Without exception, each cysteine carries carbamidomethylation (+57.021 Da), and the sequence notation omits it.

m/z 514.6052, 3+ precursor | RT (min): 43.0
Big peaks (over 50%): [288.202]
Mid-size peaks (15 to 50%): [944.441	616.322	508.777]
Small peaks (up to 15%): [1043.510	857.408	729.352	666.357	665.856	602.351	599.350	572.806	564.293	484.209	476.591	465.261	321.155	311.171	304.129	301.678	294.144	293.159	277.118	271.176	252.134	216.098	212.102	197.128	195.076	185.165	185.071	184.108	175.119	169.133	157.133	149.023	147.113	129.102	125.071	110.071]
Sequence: NPVSQSSSRPVDLR
Estimated probability: 0.99
Close rivals: -
Modifications: none
Formula: C63H108N22O23
Intensity explained: 67%
Bonds covered: 9 of 13
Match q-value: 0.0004
From protein: Lymphocyte antigen 9 (LY9, F7B2J9)
Protein positions: 252-265
Species: Equus caballus
Measured neutral mass: 1540.794 Da
Residues the ladder does not order: S7-R9, P10-D12
What each peak is: 169.133 -> internal PV-CO; 175.119 -> y1+; 184.108 -> a2+; 195.076 -> b2-NH3+; 197.128 -> internal PV; 212.102 -> b2+; 216.098 -> internal SQ; 271.176 -> y2-NH3+; 288.202 -> y2+; 293.159 -> b3-H2O+; 294.144 -> b3-NH3+; 311.171 -> b3+; 465.261 -> y8++; 476.591 -> y13+++; 508.777 -> y9++; 564.293 -> y10-NH3++; 572.806 -> y10++; 599.350 -> y5+; 616.322 -> y11++; 665.856 -> y12++; 666.357 -> y12++ M+1

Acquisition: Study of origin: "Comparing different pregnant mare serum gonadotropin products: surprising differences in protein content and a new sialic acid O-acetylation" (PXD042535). The sample was sourced from Equus caballus. Sample conditions: material: pregnant mare serum gonadotropin product; product: company D. Proteolytic enzyme: trypsin. Instrument of acquisition: Q Exactive.